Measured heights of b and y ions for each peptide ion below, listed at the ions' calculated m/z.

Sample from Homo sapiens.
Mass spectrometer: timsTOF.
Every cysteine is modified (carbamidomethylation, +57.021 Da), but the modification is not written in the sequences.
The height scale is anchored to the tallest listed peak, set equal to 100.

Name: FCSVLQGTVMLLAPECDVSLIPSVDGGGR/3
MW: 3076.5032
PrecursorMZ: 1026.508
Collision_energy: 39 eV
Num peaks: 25
308.11 54 b2
395.14 37 b3
429.23 72 y9++
461.21 33 y5
494.21 22 b4
607.29 24 b5
647.31 23 y7
716.35 49 y14++
735.35 43 b6
744.36 98 y8
829.40 100 y16++
857.45 31 y9
864.91 88 y17++
893.42 13 b8
970.53 24 y10
978.00 36 y19++
992.49 58 b9
1057.56 39 y11
1123.53 19 b10
1156.63 18 y12
1172.09 39 y23++
1236.61 31 b11
1349.70 35 b12
1420.73 21 b13
1657.79 24 y16

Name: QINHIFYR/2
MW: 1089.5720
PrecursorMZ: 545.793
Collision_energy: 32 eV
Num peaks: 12
242.15 19 b2
338.18 23 y2
356.19 28 b3
485.25 100 y3
493.25 41 b4
598.33 81 y4
606.34 11 b5
735.39 56 y5
753.40 14 b6
849.44 80 y6
916.47 22 b7
962.52 23 y7

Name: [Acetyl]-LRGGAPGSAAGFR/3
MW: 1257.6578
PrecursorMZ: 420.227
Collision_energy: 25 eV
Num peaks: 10
381.70 95 y8++
405.22 77 b9++
445.73 100 y10++
469.25 86 b11++
497.28 90 b5
542.78 73 b12++
608.32 32 y6
762.39 50 y8
890.45 82 y10
947.47 88 y11

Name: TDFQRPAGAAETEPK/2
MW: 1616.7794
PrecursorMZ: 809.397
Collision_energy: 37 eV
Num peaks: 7
364.15 44 b3
474.26 84 y4
802.39 52 y8
944.46 76 b9
1015.50 64 b10
1245.59 76 b12
1374.63 100 b13

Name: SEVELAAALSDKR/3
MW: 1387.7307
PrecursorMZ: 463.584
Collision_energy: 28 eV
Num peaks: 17
303.21 18 y2
316.15 25 b3
345.20 42 y6++
380.72 40 y7++
416.24 100 y8++
418.24 38 y3
472.78 42 y9++
505.27 16 y4
537.30 32 y10++
586.84 46 y11++
618.36 46 y5
629.31 19 b6
689.39 17 y6
760.43 17 y7
831.47 26 y8
944.55 12 y9
1073.59 11 y10

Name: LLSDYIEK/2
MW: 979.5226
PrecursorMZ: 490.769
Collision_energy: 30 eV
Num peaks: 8
227.18 15 b2
276.16 8 y2
389.24 9 y3
552.30 11 y4
592.30 5 b5
667.33 3 y5
754.36 100 y6
867.45 14 y7

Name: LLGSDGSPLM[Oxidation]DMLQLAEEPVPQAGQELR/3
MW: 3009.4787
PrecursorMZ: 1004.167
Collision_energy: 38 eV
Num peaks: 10
417.25 61 y3
449.74 87 y8++
486.26 52 b5
547.80 99 y10++
630.31 54 b7
727.36 42 b8
898.47 58 y8
1012.51 100 y18++
1094.60 57 y10
1142.57 41 y20++

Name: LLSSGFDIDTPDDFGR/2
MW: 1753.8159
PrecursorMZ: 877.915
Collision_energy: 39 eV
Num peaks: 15
401.24 70 b4
458.26 80 b5
605.33 72 b6
609.26 94 y5
706.32 57 y6
720.36 37 b7
807.36 41 y7
833.44 75 b8
922.39 100 y8
948.47 41 b9
1035.47 35 y9
1049.52 35 b10
1150.50 46 y10
1261.59 24 b12
1354.59 23 y12

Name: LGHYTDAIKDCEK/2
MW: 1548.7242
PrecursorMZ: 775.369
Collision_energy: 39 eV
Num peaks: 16
276.16 100 y2
308.17 69 b3
436.19 51 y3
471.24 90 b4
551.21 36 y4
572.28 61 b5
679.31 28 y5
687.31 77 b6
758.35 63 b7
792.39 28 y6
863.43 48 y7
871.43 65 b8
978.46 63 y8
1079.50 90 y9
1114.55 31 b10
1242.57 30 y10